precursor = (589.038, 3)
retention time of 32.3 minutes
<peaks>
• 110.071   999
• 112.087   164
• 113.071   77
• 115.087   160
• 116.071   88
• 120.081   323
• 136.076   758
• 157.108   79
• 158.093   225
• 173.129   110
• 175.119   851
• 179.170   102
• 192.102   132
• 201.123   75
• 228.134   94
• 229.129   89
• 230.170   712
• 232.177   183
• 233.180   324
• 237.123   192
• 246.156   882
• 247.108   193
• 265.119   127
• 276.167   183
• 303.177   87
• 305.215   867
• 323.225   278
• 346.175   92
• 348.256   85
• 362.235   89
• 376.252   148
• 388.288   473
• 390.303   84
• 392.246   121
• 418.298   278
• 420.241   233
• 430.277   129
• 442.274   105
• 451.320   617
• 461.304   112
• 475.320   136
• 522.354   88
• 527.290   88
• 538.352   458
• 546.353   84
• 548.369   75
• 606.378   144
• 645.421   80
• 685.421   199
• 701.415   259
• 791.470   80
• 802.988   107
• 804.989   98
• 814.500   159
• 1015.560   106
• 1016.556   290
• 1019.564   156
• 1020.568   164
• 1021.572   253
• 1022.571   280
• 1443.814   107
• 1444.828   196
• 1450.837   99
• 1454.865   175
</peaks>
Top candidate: [TMTpro]-DK[TMTpro]VIYSK[TMTpro] - 0.99
Modified residues: a TMTpro tag on the N-terminus, a TMTpro tag on K2 and a TMTpro tag on K7 | Monoisotopic mass: 1764.0967 Da | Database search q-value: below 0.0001 | Species: Homo sapiens | Precursor neutral mass: 1764.092 Da
What each peak is:
y1 451.32
y2 538.35
y3 701.42
y4 814.50
b1 420.24
a1 392.25
imm. Y 136.08
whole tag 305.22

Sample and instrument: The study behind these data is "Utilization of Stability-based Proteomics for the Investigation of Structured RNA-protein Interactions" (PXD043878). This one is from Homo sapiens. The sample: strain: LNCaP; material: nuclear lysate. Protease used: trypsin. Acquired on Orbitrap Exploris 480 with HCD.